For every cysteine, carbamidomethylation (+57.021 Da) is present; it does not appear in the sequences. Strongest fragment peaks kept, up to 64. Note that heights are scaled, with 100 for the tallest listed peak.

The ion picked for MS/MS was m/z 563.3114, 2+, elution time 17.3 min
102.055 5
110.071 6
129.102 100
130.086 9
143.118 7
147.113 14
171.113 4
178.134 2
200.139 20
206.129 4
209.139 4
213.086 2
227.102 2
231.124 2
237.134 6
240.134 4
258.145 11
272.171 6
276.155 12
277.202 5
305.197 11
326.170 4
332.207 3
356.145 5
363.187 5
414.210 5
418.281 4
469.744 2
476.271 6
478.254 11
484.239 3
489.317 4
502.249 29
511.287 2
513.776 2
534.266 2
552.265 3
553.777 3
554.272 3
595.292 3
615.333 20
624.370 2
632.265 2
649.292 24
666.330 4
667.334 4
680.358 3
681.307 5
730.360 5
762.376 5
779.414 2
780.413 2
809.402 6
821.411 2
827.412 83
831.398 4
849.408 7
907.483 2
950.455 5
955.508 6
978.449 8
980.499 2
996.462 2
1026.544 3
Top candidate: VAKPDLPEEK (secure, 99%)
Molecular formula: C50H84N12O17; Calculated mass: 1124.6077 Da; Precursor mass error: +0.5 ppm; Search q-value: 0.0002; Protein match: Cardiomyopathy-associated protein 5 (CMYA5, Q8N3K9); Protein positions: 2161-2170; Order taken from the database: P7-E8
Annotation:
147.113: y1 +K
276.155: y2 +E
502.249: y4 +PE
615.333: y5 +L
730.360: y6 +D
827.412: y7 +P
414.210: y7++
955.508: y8 +K
478.254: y8++
1026.544: y9 +A
513.776: y9++
171.113: b2 +VA
511.287: b5 +KPD
624.370: b6 +L
129.102: y1-H2O
130.086: y1-NH3
258.145: y2-H2O
484.239: y4-H2O
809.402: y7-H2O
469.744: y8-NH3++
143.118: a2
200.139: internal AK
213.086: internal PD
227.102: internal PE
326.170: internal PDL
356.145: internal PEE
552.265: internal PDLPE
681.307: internal PDLPEE
102.055: E immonium
Probable second peptide in the scan: RTFEDISEK (2+), giving y3 363.187, y4 476.271, b4 534.266, b5 649.292, b6 762.376, b7 849.408, b8 978.449

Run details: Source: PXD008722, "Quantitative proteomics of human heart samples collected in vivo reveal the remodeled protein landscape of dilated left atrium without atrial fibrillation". This one is from Homo sapiens. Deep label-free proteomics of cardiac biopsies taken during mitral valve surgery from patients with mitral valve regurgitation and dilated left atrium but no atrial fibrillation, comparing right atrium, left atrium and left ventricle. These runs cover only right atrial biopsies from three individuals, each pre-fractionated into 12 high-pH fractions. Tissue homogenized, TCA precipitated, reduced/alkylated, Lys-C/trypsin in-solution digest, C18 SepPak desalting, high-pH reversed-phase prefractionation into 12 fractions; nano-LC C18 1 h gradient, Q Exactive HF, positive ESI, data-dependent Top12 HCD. Conditions of this sample: material: right atrium biopsy; clinical group: mitral valve regurgitation; fraction: 11. Digestion protease: trypsin. Dissociation method: HCD.